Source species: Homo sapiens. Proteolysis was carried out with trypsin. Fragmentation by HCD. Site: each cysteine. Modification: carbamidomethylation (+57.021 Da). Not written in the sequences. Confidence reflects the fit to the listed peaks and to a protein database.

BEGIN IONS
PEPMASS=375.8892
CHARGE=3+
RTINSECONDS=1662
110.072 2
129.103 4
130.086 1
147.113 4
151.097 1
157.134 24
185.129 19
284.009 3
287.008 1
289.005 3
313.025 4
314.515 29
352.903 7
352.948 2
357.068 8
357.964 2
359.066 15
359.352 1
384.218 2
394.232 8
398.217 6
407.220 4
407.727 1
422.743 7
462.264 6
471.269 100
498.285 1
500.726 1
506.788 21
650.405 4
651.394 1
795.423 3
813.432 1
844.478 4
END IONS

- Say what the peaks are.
  110.07	H immonium
129.10	y1-18
130.09	y1-17
147.11	y1
157.13	a2
185.13	b2
314.52	y8^3+
394.23	y6^2+
422.74	y7^2+
462.26	y8-18^2+
471.27	y8^2+
506.79	y9^2+
650.41	y5
844.48	y7

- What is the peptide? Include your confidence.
    IAPGHSRFLK (confidence 0.99)